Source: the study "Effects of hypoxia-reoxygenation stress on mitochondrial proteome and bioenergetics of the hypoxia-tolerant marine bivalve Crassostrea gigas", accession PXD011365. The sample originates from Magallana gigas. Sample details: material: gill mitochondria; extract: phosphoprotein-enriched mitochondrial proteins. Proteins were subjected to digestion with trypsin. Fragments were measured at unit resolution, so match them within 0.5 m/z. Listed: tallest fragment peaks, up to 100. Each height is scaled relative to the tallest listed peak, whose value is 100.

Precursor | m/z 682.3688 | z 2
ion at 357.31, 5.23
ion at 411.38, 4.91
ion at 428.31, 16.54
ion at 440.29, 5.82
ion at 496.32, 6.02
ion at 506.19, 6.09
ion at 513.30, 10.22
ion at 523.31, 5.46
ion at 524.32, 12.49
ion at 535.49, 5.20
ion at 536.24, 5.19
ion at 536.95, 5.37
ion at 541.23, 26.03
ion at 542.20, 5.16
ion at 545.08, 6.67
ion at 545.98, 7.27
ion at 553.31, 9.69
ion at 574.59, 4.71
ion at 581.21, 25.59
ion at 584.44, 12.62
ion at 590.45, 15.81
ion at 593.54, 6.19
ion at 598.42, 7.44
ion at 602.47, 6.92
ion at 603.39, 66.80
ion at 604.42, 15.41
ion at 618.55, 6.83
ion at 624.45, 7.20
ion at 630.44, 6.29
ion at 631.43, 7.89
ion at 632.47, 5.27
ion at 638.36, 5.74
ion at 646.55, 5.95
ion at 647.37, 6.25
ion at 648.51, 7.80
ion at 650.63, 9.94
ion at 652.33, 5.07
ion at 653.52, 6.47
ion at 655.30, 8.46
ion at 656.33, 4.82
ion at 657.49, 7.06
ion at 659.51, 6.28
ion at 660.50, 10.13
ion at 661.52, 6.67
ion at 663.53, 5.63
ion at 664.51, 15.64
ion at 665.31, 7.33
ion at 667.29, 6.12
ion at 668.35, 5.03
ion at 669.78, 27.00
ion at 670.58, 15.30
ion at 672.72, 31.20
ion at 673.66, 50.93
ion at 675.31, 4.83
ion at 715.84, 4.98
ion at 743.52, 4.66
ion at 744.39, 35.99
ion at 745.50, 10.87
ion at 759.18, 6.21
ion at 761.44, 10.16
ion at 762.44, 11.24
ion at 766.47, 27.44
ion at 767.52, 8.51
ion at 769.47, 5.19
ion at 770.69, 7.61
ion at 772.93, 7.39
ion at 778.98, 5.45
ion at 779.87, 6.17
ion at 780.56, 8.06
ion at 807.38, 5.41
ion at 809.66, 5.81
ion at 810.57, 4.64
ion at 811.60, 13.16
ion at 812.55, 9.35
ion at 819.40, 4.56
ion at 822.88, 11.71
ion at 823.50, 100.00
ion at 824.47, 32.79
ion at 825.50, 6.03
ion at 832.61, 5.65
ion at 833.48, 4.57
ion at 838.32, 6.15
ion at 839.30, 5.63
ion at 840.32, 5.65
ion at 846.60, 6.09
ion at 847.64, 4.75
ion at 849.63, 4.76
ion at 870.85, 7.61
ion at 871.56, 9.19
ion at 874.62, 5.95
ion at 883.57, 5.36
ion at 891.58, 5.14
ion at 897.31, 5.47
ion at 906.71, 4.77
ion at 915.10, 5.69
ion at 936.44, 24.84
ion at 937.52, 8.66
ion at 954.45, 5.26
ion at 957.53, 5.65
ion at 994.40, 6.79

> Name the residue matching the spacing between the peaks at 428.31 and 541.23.
Peak-to-peak difference 112.92; matches leucine or isoleucine (L/I), residue mass 113.08.

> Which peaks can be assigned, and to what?
603.39 y5, 766.47 y6 +Y, 823.50 y7 +G, 936.44 y8 +I, 590.45 y10^2 +NE, 428.31 b4, 541.23 b5 +I, 598.42 b6 +G, 761.44 b7 +Y, 957.53 b9 +PV, 523.31 b5-18, 524.32 b5-17, 743.52 b7-18, 744.39 b7-17, 513.30 a5, 673.66 precursor-18^2, 542.20 b5 isotope, 604.42 y5 isotope, 745.50 b7-17 isotope, 767.52 y6 isotope, 824.47 y7 isotope, 937.52 y8 isotope

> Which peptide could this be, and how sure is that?
LANEIGYPVM[Oxidation]IK
ID confidence: firm, 99%

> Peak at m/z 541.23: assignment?
m/z 541.23: b5, the first 5 residues (LANEI), charge 1+.

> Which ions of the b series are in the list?
b4, b5, b6, b7 and b9.

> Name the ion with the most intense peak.
The ion y7 accounts for m/z 823.50: the last 7 residues (GYPVMIK), charge 1+.